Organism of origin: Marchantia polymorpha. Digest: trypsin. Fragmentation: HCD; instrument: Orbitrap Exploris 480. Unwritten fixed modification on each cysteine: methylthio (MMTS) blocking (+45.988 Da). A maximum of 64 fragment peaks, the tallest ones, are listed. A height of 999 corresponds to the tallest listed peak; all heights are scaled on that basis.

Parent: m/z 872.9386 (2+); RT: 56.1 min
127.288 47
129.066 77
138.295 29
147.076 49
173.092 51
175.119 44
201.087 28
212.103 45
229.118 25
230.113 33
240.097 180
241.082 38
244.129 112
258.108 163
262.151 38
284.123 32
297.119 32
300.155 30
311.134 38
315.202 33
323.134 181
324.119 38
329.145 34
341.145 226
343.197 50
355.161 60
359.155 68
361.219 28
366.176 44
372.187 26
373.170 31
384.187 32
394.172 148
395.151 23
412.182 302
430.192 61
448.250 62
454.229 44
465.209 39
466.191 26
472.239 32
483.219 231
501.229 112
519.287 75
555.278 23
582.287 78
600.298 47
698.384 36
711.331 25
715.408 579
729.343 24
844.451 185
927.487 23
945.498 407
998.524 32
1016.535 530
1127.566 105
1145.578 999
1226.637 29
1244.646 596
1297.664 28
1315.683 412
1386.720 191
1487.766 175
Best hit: EQTAAVEATEPVASVSR (99%)
Mass error: -0.7 ppm | Matched intensity: 85% | Bonds covered: 14 of 16 | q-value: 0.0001 | Measured neutral mass: 1743.863 Da | Residues whose order the peaks leave open: E1-Q2, P11-V12
Marked peaks:
127.288 47 ?
129.066 77 ?
138.295 29 ?
147.076 49 ?
173.092 51 int. TA
175.119 44 y1
201.087 28 int. EA
212.103 45 ?
229.118 25 int. VE
230.113 33 a2
240.097 180 b2-H2O
241.082 38 b2-NH3
244.129 112 int. TAA
258.108 163 b2
262.151 38 y2
284.123 32 ?
297.119 32 ?
300.155 30 int. AVE
311.134 38 ?
315.202 33 ?
323.134 181 ?
324.119 38 ?
329.145 34 ?
341.145 226 b3-H2O
343.197 50 int. TAAV
355.161 60 ?
359.155 68 b3
361.219 28 y3
366.176 44 ?
372.187 26 int. QTAA
373.170 31 ?
384.187 32 ?
394.172 148 ?
395.151 23 ?
412.182 302 b4-H2O
430.192 61 b4
448.250 62 y4
454.229 44 ?
465.209 39 ?
466.191 26 ?
472.239 32 ?
483.219 231 b5-H2O
501.229 112 b5
519.287 75 y5
555.278 23 ?
582.287 78 b6-H2O
600.298 47 b6
698.384 36 y7-NH3
711.331 25 b7-H2O
715.408 579 y7
729.343 24 b7
844.451 185 y8
927.487 23 y9-H2O
945.498 407 y9
998.524 32 y10-H2O
1016.535 530 y10
1127.566 105 y11-H2O
1145.578 999 y11
1226.637 29 y12-H2O
1244.646 596 y12
1297.664 28 y13-H2O
1315.683 412 y13
1386.720 191 y14
1487.766 175 y15